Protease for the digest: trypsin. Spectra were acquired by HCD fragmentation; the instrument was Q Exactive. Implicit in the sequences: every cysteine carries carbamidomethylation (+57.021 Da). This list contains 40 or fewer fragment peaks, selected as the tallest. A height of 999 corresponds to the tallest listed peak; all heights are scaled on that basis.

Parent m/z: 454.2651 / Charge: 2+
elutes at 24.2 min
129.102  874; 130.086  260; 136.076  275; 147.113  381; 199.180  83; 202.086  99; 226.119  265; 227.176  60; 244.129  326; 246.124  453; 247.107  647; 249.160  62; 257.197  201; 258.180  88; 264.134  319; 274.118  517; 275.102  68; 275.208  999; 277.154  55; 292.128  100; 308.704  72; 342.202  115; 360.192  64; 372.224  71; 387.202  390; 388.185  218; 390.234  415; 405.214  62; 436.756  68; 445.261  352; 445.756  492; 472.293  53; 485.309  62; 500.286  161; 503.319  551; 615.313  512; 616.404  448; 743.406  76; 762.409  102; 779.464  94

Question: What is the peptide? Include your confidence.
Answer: {"QYLLDKK": "almost certain"}

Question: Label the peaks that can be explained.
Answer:
ion	m/z
y1-H2O	129.102
y1-NH3	130.086
Y immonium	136.076
y1	147.113
internal LL-CO	199.180
internal LL	227.176
internal DK	244.129
internal YL-CO	249.160
y2-H2O	257.197
y2-NH3	258.180
a2	264.134
b2-H2O	274.118
b2-NH3	275.102
y2	275.208
internal YL	277.154
b2	292.128
y5²⁺	308.704
internal LLD	342.202
y3-H2O	372.224
b3-H2O	387.202
b3-NH3	388.185
y3	390.234
b3	405.214
prec-H2O²⁺	445.261
prec-NH3²⁺	445.756
y4-H2O	485.309
b4-H2O	500.286
y4	503.319
b5-H2O	615.313
y5	616.404
b6-H2O	743.406
y6	779.464